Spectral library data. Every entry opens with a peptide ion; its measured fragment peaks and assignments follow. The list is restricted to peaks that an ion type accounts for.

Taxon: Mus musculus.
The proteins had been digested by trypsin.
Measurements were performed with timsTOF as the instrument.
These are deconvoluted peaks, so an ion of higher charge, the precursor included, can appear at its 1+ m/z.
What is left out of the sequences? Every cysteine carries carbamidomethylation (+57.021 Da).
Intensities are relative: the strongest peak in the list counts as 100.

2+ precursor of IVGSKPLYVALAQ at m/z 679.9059
[101.071, 19] imm(Q)
[129.066, 5] y1-H2O
[130.050, 44] y1-NH3
[136.075, 59] imm(Y)
[147.076, 100] y1
[185.165, 45] a2
[200.102, 5] y2-H2O
[201.087, 21] y2-NH3
[213.159, 27] b2
[218.113, 63] y2
[331.197, 5] y3
[334.175, 24] internal YVA
[357.214, 5] b4
[374.204, 8] internal PLY
[473.277, 7] internal PLYV
[544.315, 9] internal PLYVA
[657.399, 5] internal PLYVAL
[858.505, 16] b8
[957.578, 21] b9
[1028.613, 42] b10
How sure: confident

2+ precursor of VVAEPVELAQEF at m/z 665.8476
[101.072, 18] imm(Q)
[102.056, 18] imm(E)
[120.081, 100] imm(F)
[166.086, 39] y1
[171.149, 30] a2
[199.144, 27] b2
[270.182, 12] b3
[277.119, 51] y2-H2O
[295.128, 4] y2
[300.155, 5] internal VAE
[313.187, 4] internal LAQ
[326.170, 24] internal EPV
[329.145, 6] internal AQE
[397.208, 4] internal VAEP
[399.226, 6] b4
[405.171, 8] y3-H2O
[423.184, 5] y3
[439.257, 15] internal PVEL
[510.292, 9] internal PVELA
[595.348, 4] b6
[638.355, 5] internal PVELAQ
[724.389, 12] b7
[837.478, 6] b8
How sure: confident